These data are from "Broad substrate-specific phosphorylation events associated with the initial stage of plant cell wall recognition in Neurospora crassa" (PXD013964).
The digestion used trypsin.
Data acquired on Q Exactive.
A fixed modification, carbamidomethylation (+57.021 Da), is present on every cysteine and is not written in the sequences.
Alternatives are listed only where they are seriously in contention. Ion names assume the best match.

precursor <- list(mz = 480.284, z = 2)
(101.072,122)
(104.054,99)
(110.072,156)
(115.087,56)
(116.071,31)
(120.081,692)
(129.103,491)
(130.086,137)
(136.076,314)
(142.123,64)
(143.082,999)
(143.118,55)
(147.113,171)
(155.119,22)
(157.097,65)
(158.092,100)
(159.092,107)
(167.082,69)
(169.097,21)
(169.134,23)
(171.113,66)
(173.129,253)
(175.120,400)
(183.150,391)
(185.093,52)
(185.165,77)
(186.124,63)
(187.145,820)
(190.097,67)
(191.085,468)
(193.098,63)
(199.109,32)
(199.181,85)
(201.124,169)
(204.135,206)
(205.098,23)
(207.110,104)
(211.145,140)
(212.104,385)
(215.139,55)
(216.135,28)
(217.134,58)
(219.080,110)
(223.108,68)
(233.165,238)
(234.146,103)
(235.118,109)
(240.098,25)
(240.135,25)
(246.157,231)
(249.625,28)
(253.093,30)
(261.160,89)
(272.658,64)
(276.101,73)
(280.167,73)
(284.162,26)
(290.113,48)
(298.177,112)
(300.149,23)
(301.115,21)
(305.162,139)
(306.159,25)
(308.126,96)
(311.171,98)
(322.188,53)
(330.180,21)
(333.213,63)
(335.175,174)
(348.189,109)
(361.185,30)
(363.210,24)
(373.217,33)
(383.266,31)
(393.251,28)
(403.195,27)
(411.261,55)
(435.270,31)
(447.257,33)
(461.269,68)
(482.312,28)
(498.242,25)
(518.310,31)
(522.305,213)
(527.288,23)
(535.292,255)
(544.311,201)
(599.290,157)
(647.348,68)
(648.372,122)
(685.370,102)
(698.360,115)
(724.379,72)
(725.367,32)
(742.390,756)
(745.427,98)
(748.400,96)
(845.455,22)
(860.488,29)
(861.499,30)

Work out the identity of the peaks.
104.054: Imm-M; 129.103: y1-H2O; 130.086: y1-NH3; 147.113: y1; 186.124: y2-H2O; 187.145: a2; 204.135: y2; 215.139: b2; 335.175: y3; 373.217: y7^2; 535.292: y5; 648.372: y6; 745.427: y7

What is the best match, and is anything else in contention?
#1 TIPISLMGK (secure, 99%)